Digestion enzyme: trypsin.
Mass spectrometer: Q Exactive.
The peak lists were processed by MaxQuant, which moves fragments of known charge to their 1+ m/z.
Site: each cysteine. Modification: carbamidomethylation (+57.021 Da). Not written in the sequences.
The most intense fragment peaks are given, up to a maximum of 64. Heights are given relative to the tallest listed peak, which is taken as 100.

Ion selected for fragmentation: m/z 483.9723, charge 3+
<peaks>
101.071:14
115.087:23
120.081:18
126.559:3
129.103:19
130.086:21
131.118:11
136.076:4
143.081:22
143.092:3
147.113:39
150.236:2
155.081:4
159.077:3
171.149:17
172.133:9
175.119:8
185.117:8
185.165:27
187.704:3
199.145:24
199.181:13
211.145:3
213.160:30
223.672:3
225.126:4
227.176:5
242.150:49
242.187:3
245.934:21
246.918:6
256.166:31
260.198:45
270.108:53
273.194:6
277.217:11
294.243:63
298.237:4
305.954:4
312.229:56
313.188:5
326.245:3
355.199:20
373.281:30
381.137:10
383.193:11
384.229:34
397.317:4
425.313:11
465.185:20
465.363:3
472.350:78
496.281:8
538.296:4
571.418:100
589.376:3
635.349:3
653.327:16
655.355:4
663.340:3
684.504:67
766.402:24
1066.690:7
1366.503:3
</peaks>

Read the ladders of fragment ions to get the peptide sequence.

In neutral form, the 3+ precursor at m/z 483.9723 has a mass of 1448.895 Da.

y series read C-terminus first; origin at water plus a proton (19.018):
y1 147.113: +128.095 = K
y2 260.198: +113.085 = L/I
y3 373.281: +113.083 = L/I
y4 472.350: +99.069 = V
y5 571.418: +99.068 = V
y6 684.504: +113.086 = L/I
y(n) 1066.690: +382.186 = an unread stretch
Going from the last y ion to the whole peptide (MH+): 383.21 = an unread stretch

Series: b; read from: N-terminus; start: a proton (1.007):
b2 143.081: +142.074 = tentatively A + A
b3 256.166: +113.085 = L/I
b4 384.229: +128.063 = Q
b6 538.296: +154.067 = a mass that would fit G + P
b7 653.327: +115.031 = D

The complement of y 684.504 lies 113.08 from b 653.327: L/I

These singly charged ions give only part of the sequence: {142.074}LQ{154.067}DLLVVLLK. Each L may be isoleucine.

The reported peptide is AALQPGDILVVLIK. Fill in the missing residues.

The gap of 142.074 is AA, calculated 142.074.
The gap of 154.067 is PG, calculated 154.074.
The peptide's calculated mass is 1448.897 Da.

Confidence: 99%
Marked peaks: y5 571.418, y4 472.350, y6 684.504, internal LVV 312.229, internal PGD 270.108, internal LQ 242.150, y2 260.198, y1 147.113, b4 384.229, b3 256.166, internal LV 213.160, y3 373.281, internal LV-CO 185.165, internal VV 199.145, a2 115.087, b2 143.081, y1-NH3 130.086, y1-H2O 129.103, internal VV-CO 171.149, b7 653.327, Q immonium 101.071, internal IL-CO 199.181, internal ILVV 425.313, internal PGDI 383.193, internal PGDIL 496.281, y10 1066.690, internal IL 227.176, internal ALQ 313.188, b6 538.296, internal PG 155.081, y2-H2O 242.187, internal ILV 326.245